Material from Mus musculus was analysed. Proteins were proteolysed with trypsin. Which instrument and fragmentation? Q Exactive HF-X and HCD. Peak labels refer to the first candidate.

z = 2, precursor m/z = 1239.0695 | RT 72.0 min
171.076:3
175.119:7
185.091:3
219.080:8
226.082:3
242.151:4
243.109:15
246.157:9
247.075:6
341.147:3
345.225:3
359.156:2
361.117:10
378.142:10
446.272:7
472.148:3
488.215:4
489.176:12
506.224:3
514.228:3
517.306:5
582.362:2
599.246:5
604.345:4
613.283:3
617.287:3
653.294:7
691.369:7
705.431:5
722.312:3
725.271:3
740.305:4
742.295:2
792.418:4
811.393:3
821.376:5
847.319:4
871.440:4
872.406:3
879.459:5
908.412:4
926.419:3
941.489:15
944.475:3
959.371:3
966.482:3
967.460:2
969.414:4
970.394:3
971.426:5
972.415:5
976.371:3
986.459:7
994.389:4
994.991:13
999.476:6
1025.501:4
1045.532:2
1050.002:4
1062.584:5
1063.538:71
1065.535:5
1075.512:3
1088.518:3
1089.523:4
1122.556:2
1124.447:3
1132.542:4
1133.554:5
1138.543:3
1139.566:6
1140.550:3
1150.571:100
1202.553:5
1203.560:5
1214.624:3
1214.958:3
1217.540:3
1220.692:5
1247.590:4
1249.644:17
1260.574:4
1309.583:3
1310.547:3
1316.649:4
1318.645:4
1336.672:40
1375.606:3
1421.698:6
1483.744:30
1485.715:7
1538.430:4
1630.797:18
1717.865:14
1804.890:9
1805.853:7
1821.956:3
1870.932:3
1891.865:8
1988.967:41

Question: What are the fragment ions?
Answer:
175.119	y1 +R
246.157	y2 +A
345.225	y3 +V
446.272	y4 +T
517.306	y5 +A
604.345	y6 +S
691.369	y7 +S
792.418	y8 +T
879.459	y9 +S
966.482	y10 +S
1063.538	y11 +P
1150.571	y12 +S
1249.644	y13 +V
1336.672	y14 +S
1483.744	y15 +F
1630.797	y16 +F
1717.865	y17 +S
1804.890	y18 +S
1988.967	y20 +PS
994.991	y20^2
247.075	b2 +DM
361.117	b3 +N
489.176	b4 +Q
847.319	b8
994.389	b9 +F
1045.532	y11-18
1132.542	y12-18
1133.554	y12-17
1318.645	y14-18
986.459	y20-17^2
1050.002	y21-18^2
472.148	b4-17
742.295	b7-18
976.371	b9-18
1124.447	b10-17
1310.547	b12-17
219.080	a2
185.091	internal PS
243.109	internal NQ
359.156	internal PSSS
506.224	internal PSSSF
653.294	internal PSSSFF

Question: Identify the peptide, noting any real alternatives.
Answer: DMNQPSSSFFSVSPSSTSSATVAR (very strong)

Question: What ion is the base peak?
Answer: The ion y12 gives the peak at m/z 1150.571; it corresponds to the last 12 residues (SPSSTSSATVAR), charge 1+.

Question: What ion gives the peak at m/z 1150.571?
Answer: m/z 1150.571 = y12; the last 12 residues (SPSSTSSATVAR), charge 1+.